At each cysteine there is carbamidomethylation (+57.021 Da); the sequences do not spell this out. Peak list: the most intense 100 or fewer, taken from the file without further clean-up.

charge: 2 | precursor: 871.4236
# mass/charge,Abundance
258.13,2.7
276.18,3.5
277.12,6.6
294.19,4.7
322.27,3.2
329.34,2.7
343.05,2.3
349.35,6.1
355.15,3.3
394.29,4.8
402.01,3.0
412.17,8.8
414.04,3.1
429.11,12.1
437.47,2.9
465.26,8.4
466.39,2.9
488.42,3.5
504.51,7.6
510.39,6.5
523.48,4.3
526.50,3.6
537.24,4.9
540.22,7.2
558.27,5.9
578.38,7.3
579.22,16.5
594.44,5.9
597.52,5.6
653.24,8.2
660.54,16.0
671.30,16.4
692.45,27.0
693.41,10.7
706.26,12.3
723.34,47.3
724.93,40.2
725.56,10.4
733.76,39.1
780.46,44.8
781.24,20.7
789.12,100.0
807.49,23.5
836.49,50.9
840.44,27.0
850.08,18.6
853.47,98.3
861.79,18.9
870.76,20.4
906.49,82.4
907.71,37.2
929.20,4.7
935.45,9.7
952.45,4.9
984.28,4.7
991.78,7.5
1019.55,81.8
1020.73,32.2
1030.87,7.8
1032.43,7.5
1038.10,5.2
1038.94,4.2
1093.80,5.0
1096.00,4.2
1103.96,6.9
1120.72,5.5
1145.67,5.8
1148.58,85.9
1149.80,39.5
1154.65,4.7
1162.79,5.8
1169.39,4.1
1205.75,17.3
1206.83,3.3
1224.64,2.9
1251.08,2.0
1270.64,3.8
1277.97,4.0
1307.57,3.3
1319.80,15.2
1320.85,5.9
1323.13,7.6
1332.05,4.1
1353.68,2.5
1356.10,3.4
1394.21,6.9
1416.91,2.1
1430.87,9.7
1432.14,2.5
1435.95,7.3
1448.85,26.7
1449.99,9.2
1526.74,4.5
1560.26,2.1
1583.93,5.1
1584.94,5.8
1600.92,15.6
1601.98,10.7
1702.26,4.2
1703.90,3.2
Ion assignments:
276.18	y2-18
294.19	y2
579.22	b5
692.45	b6
693.41	b6 13C
733.76	y13^2
807.49	y7 or b7
935.45	b8 or y8
1019.55	b9-17
1020.73	b9-17 13C
1145.67	y10-18
1319.80	b12
1320.85	b12 13C
1430.87	b13-18
1448.85	b13
1449.99	b13 13C
Candidate sequences:
  IYACALDQTGLLEM(ox)K 90%
Elemental formula: C75H124N18O25S2 | Cleavages seen: 5 of 14 | Neutral mass: 1740.833 Da | Stretches of unproven order: I1-Y2, A3-A5, D7-L12, M14-K15

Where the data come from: Organism(s): Homo sapiens. Proteolysis: trypsin. The spectra were recorded on LTQ Orbitrap Elite. Low-resolution MS/MS; allow 0.5 m/z on fragment masses.